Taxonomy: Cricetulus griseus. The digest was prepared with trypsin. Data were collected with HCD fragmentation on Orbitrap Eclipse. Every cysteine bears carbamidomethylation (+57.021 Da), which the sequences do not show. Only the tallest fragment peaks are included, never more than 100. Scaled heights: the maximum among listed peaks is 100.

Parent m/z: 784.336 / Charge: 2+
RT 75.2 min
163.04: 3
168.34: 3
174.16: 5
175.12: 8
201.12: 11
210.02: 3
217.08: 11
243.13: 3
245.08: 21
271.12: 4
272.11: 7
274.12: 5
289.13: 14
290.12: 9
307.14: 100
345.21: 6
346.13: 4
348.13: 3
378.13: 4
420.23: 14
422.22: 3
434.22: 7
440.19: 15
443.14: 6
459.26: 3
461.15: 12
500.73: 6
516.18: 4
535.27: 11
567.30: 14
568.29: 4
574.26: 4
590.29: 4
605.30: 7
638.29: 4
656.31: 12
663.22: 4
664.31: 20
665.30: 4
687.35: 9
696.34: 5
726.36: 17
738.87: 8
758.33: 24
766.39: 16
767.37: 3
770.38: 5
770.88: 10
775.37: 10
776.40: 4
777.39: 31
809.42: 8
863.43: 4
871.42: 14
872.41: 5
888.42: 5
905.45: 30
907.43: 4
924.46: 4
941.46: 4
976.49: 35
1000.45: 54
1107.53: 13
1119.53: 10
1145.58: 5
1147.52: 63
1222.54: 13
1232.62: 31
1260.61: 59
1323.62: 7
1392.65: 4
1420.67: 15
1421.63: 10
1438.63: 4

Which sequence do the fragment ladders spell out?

Charge 2+ and m/z 784.336 put the neutral mass of the precursor at 1566.657 Da.

y series | from C-terminus | start H2O + H+ (19.018):
y1 175.12: +156.10 = R
y3 434.22: +259.10 = a gap that fits C(+57.02) + V, or M + Q (order open)
y4 535.27: +101.05 = T
y5 664.31: +129.04 = E
y6 777.39: +113.08 = L/I
y7 905.45: +128.06 = Q
y8 976.49: +71.04 = A
y9 1107.53: +131.04 = M
y10 1222.54: +115.01 = D
How far from the last y ion to MH+? 345.12 = a gap (residues unknown)

b series, reading in from the N-terminus, initial value a proton (1.007):
b2 245.08: +244.07 = a gap that fits D + E, or M(+15.99) + P (order open)
b3 346.13: +101.05 = T
b4 461.15: +115.02 = D
b6 663.22: +202.07 = a gap that fits A + M, or D + S (order open)

Together the steps give (244.07 Da)TDMAQLET(259.10 Da)R, with each open stretch written as its mass. Read L as L or I.

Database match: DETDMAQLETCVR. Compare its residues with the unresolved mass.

DE weighs 244.070, for the gap of 244.07.
C[Carbamidomethyl]V weighs 259.099, for the gap of 259.10.
Total: 1566.665 Da calculated, 1566.657 Da from the precursor.

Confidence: confident
Explained peaks: y1 175.12, y3 434.22, y4 535.27, y5 664.31, y6 777.39, y7 905.45, y8 976.49, y9 1107.53, y10 1222.54, b2 245.08, b3 346.13, b4 461.15, b6 663.22, y7-NH3 888.42, b4-H2O 443.14, a2 217.08